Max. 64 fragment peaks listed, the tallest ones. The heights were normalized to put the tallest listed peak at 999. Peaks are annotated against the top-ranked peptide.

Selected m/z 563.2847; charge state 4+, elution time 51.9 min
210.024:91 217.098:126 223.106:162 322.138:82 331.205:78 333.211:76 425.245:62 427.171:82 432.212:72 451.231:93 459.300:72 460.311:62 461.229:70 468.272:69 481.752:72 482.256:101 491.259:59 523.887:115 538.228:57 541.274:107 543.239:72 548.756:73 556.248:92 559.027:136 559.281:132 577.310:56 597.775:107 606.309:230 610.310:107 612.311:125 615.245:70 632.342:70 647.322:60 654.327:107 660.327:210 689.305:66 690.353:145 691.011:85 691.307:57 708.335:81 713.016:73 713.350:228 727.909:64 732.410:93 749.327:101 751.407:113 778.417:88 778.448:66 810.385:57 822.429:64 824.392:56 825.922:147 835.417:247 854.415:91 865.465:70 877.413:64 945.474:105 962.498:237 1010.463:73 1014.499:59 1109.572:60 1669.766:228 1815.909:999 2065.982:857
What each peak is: 331.21 y3 +GVR; 459.30 y4 +K; 751.41 y6 +EY; 865.47 y7 +N; 962.50 y8 +P; 481.75 y8++; 1109.57 y9 +F; 1815.91 y15; 660.33 y16+++ +Y; 2065.98 y17 +S; 713.02 y18+++ +A; 945.47 y8-NH3; 610.31 y10-H2O++; 825.92 y14-H2O++; 559.03 parent-NH3++++; 322.14 internal ASY; 491.26 internal SKQF; 559.28 parent-NH3++++ M+1
Candidates: {"LASYFDTSKQFPNEYKGVR": "tentative, 50%", "IASYFDTSKQFPNEYKGVR": "tentative, 50%"}
These differ only by I and L, which have the same mass.

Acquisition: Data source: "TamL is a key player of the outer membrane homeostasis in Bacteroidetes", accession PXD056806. Organism of origin: Flavobacterium johnsoniae. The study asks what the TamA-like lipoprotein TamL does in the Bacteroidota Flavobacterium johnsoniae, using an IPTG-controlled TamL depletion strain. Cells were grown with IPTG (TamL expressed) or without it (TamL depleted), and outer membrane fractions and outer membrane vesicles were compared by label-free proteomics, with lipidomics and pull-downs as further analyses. The sample: medium: CYE medium. The digest was prepared with trypsin. Note that the instrument was timsTOF Pro.